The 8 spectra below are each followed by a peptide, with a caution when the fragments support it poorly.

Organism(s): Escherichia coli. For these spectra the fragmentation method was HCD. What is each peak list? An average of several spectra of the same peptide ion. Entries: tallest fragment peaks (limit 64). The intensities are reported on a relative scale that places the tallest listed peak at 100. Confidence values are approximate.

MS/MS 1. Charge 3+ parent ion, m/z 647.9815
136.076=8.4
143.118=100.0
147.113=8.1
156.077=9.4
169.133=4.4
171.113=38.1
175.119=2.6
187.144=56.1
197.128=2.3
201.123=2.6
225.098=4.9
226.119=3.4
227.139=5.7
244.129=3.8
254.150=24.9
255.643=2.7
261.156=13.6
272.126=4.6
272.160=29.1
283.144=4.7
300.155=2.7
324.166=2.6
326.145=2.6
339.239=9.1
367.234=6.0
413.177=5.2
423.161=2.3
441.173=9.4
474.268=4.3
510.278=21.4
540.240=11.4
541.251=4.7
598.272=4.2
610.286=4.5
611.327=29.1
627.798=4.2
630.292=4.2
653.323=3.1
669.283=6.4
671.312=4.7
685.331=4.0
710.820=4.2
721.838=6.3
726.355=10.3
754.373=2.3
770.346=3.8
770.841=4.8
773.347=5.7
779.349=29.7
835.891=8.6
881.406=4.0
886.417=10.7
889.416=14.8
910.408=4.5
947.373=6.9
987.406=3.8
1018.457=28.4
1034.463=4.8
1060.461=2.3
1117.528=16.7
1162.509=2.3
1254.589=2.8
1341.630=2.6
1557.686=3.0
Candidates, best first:
1. GITIN[Deamidated]TSHVEYDTPTRH - 0.99
Share of listed intensity explained: 67%; Residues whose order the peaks leave open: G1-I2, P14-R16
Annotated peaks: 136.076 is Y immonium, 143.118 is a2, 156.077 is y1, 171.113 is b2, 225.098 is int SH, 254.150 is b3-H2O, 255.643 is y4++, 272.160 is b3, 300.155 is int TPT, 324.166 is int SHV, 326.145 is int TSH, 367.234 is b4-H2O, 441.173 is int N[Deamidated]TSH, 510.278 is y4, 611.327 is y5, 627.798 is y10++, 671.312 is y11++, 721.838 is y12++, 726.355 is y6, 770.346 is y13-H2O++, 770.841 is y13-NH3++, 779.349 is y13++, 835.891 is y14++, 886.417 is y15++, 889.416 is y7, 1018.457 is y8, 1117.528 is y9, 1254.589 is y10, 1341.630 is y11, 1557.686 is y13

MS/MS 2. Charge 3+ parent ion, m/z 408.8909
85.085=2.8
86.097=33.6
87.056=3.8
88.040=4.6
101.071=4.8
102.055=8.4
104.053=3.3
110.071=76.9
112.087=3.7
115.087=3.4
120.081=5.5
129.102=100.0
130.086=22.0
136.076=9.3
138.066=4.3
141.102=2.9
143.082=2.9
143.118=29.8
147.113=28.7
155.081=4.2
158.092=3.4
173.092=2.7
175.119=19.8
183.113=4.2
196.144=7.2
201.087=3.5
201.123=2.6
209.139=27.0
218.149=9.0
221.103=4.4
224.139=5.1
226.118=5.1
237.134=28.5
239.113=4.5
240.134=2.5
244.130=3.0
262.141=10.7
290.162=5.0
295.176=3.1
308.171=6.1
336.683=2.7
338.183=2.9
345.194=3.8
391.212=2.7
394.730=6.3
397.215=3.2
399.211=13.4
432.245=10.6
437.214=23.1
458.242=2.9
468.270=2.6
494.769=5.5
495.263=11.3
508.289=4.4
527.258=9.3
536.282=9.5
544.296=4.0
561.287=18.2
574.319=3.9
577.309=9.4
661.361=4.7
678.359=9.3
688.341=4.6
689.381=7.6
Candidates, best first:
1. HVAEVKEGLN[Deamidated]K - 0.99
Share of listed intensity explained: 66%; Residues whose order the peaks leave open: H1-V2, G8-L9
Annotated peaks: 86.097 is L/I immonium, 102.055 is E immonium, 110.071 is H immonium, 129.102 is y1-H2O, 130.086 is y1-NH3, 147.113 is y1, 173.092 is int AE-CO, 201.087 is int AE, 209.139 is a2, 237.134 is b2, 244.130 is y2-H2O, 262.141 is y2, 290.162 is b3-H2O, 308.171 is b3, 336.683 is y6-NH3++, 345.194 is y6++, 394.730 is y7++, 397.215 is b7++, 432.245 is y4, 437.214 is b4, 494.769 is y9++, 508.289 is a5, 536.282 is b5, 561.287 is y5, 689.381 is y6

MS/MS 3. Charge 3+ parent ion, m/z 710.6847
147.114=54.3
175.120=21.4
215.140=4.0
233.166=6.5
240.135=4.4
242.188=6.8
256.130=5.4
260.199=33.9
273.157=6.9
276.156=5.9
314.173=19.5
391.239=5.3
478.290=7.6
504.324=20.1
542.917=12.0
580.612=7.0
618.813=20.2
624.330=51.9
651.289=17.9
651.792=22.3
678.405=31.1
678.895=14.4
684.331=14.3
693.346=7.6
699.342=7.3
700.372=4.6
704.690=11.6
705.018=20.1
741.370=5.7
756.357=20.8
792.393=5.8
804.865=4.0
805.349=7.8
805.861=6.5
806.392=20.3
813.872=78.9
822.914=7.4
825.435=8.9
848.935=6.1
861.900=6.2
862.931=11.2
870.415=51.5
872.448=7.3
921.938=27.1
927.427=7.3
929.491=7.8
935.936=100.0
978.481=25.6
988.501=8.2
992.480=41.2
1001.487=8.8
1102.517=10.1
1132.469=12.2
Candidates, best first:
1. GSDWREHSATRIDDLMLK - 0.90
Share of listed intensity explained: 55%; Residues whose order the peaks leave open: G1-D3, W4-E6, H7-D13
Annotated peaks: 147.114 is y1, 242.188 is y2-H2O, 260.199 is y2, 391.239 is y3, 504.324 is y4, 624.330 is y15+++, 700.372 is y12++, 704.690 is parent-H2O+++, 705.018 is parent-NH3+++, 756.357 is b13++, 804.865 is b14-H2O++, 813.872 is b14++, 861.900 is b15-NH3++, 870.415 is b15++, 927.427 is b16-NH3++, 935.936 is b16++, 992.480 is b17++

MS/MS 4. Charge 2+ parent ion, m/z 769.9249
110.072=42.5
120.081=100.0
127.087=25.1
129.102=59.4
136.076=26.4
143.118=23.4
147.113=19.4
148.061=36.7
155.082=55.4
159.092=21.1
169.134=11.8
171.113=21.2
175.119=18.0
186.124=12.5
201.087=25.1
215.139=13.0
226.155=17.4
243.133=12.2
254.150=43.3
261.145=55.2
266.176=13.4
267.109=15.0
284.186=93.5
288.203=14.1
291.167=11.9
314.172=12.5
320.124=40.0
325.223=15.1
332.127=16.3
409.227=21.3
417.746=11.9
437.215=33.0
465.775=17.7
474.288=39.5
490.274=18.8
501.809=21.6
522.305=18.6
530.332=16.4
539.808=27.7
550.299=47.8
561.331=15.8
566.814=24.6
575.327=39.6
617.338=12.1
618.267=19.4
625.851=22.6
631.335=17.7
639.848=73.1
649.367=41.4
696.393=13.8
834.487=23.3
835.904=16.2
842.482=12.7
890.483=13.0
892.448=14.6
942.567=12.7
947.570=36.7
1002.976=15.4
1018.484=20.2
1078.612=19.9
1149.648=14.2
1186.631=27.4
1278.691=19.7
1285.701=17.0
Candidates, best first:
1. GPVVDEN[Deamidated]ALIAALQK - 0.90
Share of listed intensity explained: 17%; Residues whose order the peaks leave open: G1-P2, D5-E6, N7-I10, A11-Q14
Annotated peaks: 127.087 is a2, 129.102 is y1-H2O, 147.113 is y1, 155.082 is b2, 226.155 is a3, 254.150 is b3, 530.332 is y5, 942.567 is y9, 1186.631 is y11, 1285.701 is y12

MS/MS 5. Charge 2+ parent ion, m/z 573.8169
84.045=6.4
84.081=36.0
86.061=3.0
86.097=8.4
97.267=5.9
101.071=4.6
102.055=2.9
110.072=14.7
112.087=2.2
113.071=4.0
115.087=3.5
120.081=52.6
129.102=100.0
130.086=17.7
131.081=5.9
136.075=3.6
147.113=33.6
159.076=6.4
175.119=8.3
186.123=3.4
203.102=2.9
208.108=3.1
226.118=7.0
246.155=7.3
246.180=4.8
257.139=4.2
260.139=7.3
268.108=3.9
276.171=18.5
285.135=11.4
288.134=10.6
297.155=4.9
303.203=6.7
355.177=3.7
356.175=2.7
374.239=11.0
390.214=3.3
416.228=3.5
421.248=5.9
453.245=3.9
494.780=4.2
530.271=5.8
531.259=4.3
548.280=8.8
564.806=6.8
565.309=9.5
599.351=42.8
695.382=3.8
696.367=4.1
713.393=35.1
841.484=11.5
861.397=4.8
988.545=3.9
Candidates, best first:
1. GTFKNPQAGVK - 0.99
Share of listed intensity explained: 81%; Residues whose order the peaks leave open: G1-T2, P6-Q7
Annotated peaks: 84.045 is Q-NH3 immonium, 84.081 is K-NH3 immonium, 101.071 is Q immonium, 120.081 is F immonium, 129.102 is y1-H2O, 130.086 is y1-NH3, 131.081 is a2, 147.113 is y1, 159.076 is b2, 226.118 is int PQ, 246.180 is y2, 276.171 is int FK, 288.134 is b3-H2O, 297.155 is int PQA, 303.203 is y3, 374.239 is y4, 390.214 is int FKN, 416.228 is b4-H2O, 421.248 is y8++, 453.245 is int PQAGV, 494.780 is y9++, 530.271 is b5-H2O, 531.259 is b5-NH3, 548.280 is b5, 564.806 is parent-H2O++, 565.309 is parent-NH3++, 599.351 is y6, 696.367 is y7-NH3, 713.393 is y7, 841.484 is y8, 988.545 is y9

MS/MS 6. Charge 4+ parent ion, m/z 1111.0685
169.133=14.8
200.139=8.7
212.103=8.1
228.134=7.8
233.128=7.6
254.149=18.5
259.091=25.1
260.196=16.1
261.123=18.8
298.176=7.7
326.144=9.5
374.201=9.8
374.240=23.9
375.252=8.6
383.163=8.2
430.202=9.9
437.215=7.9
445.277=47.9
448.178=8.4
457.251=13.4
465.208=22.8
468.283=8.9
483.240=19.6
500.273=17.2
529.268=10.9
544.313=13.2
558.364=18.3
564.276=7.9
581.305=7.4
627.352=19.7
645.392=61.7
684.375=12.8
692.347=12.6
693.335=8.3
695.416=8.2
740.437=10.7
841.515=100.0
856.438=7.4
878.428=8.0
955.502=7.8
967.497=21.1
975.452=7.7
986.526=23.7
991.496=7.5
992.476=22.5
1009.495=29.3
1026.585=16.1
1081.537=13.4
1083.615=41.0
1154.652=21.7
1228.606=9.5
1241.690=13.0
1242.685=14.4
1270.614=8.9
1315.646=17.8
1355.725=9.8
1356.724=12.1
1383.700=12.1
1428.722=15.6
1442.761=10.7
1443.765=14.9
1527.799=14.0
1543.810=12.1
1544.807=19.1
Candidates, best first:
1. GNFDLEGLERGIEEVGPNN[Deamidated]VPYIVATITSNSAGGQPVSLANLK - 0.35
2. GNFDLEGLERGIEEVGPN[Deamidated]NVPYIVATITSNSAGGQPVSLANLK - 0.30
3. GN[Deamidated]FDLEGLERGIEEVGPNNVPYIVATITSNSAGGQPVSLANLK - 0.20
The fragments leave the site open.
Annotated peaks (first sequence): 254.149 is int VGP, 260.196 is y2, 374.240 is y3, 445.277 is y4, 468.283 is int PVSLA, 544.313 is int PYIVA, 558.364 is y5, 645.392 is y6, 841.515 is y8, 975.452 is b9, 1026.585 is y10, 1083.615 is y11, 1154.652 is y12, 1241.690 is y13, 1242.685 is y13 isotope, 1355.725 is y14, 1356.724 is y14 isotope, 1442.761 is y15, 1443.765 is y15 isotope, 1543.810 is y16, 1544.807 is y16 isotope

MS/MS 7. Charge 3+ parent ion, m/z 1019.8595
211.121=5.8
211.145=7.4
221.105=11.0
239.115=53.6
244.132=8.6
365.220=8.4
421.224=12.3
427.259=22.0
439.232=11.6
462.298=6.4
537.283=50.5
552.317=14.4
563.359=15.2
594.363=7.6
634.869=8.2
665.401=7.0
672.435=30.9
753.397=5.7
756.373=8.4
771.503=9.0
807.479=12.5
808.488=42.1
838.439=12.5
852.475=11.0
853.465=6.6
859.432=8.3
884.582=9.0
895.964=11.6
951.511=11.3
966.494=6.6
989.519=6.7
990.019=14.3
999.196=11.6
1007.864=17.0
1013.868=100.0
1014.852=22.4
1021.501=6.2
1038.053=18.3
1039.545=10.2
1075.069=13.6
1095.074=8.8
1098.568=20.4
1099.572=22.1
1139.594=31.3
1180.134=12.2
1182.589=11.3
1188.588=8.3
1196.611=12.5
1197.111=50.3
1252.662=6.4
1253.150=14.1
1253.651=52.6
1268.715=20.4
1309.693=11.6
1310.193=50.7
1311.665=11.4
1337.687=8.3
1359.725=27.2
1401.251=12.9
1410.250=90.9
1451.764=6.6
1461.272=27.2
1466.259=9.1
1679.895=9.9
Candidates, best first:
1. HTTVLLDEAVN[Deamidated]GLNIRPDGIYIDGTFGR - 0.75
2. HTTVLLDEAVNGLN[Deamidated]IRPDGIYIDGTFGR - 0.10
The fragments leave the site open.
Annotated peaks (first sequence): 211.121 is a2, 221.105 is b2-H2O, 239.115 is b2, 421.224 is b4-H2O, 439.232 is b4, 537.283 is y5, 552.317 is b5, 665.401 is b6, 838.439 is y15-H2O++, 990.019 is y18++, 1013.868 is parent-H2O+++, 1039.545 is y19++, 1075.069 is y20++, 1098.568 is y10, 1099.572 is y10 isotope, 1139.594 is y21++, 1188.588 is y22-NH3++, 1197.111 is y22++, 1252.662 is b23-NH3++, 1253.150 is b23-NH3++ isotope, 1253.651 is y23++, 1310.193 is y24++, 1359.725 is y25++, 1401.251 is y26-H2O++, 1410.250 is y26++, 1451.764 is y27-H2O++

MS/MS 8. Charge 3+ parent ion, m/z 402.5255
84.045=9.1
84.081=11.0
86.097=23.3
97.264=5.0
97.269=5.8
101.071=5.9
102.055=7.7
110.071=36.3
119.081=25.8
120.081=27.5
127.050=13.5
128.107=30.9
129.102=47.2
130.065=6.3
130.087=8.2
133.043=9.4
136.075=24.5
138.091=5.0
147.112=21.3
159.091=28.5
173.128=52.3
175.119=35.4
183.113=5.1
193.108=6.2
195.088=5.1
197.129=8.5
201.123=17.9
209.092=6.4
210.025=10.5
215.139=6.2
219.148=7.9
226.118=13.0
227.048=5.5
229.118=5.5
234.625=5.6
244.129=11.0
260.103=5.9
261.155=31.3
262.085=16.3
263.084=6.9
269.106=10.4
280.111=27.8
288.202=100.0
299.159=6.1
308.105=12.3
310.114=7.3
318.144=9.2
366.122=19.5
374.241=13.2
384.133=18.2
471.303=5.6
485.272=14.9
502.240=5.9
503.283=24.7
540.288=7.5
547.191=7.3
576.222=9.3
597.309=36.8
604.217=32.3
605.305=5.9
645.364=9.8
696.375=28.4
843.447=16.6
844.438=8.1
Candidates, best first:
1. HMDYGVQIN[Deamidated]K - 0.75
2. HMDYGVQ[Deamidated]INK - 0.25
The fragments leave the site open.
Annotated peaks (first sequence): 84.045 is Q-NH3 immonium, 84.081 is K-NH3 immonium, 86.097 is L/I immonium, 101.071 is Q immonium, 110.071 is H immonium, 129.102 is y1-H2O, 130.087 is y1-NH3, 136.075 is Y immonium, 147.112 is y1, 244.129 is y2-H2O, 269.106 is b2, 366.122 is b3-H2O, 384.133 is b3, 485.272 is y4-H2O, 503.283 is y4, 547.191 is b4, 576.222 is a5, 604.217 is b5